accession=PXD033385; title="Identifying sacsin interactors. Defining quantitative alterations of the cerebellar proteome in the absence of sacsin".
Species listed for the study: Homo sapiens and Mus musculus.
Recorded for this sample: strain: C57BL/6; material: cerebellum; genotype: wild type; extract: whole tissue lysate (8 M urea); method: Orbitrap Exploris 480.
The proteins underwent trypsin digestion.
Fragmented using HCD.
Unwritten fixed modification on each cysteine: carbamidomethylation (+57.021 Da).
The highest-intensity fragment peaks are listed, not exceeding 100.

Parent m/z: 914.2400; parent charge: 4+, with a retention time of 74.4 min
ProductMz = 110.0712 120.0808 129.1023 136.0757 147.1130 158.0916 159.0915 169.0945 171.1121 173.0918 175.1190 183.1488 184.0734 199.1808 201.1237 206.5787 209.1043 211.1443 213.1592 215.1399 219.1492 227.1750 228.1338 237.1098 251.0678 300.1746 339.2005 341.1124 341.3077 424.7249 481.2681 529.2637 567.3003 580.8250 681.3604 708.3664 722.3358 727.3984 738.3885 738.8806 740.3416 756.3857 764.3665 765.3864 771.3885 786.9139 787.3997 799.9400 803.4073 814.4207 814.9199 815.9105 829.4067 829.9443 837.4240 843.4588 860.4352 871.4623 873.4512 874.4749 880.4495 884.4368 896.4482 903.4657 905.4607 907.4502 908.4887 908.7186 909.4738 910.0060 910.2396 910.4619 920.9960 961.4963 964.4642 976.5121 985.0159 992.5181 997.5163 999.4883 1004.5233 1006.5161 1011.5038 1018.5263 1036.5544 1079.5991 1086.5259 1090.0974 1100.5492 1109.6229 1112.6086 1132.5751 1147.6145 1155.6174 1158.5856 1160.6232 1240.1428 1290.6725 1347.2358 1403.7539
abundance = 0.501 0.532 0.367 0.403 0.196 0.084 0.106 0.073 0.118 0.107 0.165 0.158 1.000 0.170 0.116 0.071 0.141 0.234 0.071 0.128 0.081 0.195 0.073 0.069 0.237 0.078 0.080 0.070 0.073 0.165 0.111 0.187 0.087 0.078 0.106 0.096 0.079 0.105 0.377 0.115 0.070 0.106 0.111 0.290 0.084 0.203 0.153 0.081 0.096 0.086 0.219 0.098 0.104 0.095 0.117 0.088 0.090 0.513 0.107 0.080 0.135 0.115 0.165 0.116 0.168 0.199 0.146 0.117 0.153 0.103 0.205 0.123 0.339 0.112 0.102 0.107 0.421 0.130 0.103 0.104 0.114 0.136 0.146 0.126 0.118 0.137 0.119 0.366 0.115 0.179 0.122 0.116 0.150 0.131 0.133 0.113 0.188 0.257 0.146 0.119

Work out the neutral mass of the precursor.
3652.931 Da = 4 × (m/z − 1.00728).

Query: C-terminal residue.
It is arginine (R).

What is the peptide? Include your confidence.
HAFEIIHLLTGENPLQVLVNAIINSGPREDSTR, probability 99%

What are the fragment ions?
175.1190 y1+, 860.4352 y7+, 708.3664 y13++, 765.3864 y14++, 814.9199 y15++, 871.4623 y16++, 920.9960 y17++, 985.0159 y18++, 1090.0974 y20++, 1240.1428 y23++, 1290.6725 y24++, 1347.2358 y25++, 1403.7539 y26++, 209.1043 b2+, 424.7249 b7++, 481.2681 b8++, 681.3604 b12++, 738.3885 b13++, 786.9139 b14++, 843.4588 b15++, 1155.6174 b21++, 1160.6232 b32+++, 158.0916 y1-NH3+, 756.3857 y14-H2O++, 976.5121 y18-NH3++, 339.2005 int(PLQ), 110.0712 Imm-H, 120.0808 Imm-F

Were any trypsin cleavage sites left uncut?
The chain stayed uncut after R28, which makes 1.

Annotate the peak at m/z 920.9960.
m/z 920.9960 = y17++; the last 17 residues (VLVNAIINSGPREDSTR), charge 2+.

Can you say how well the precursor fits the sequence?
The calculated value is m/z 914.2404, and the resulting error is -0.5 ppm.

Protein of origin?
Small ribosomal subunit protein uS7 (RPS5, P46782, Homo sapiens), residues 95 to 127 (other genes whose proteins hold it: 1).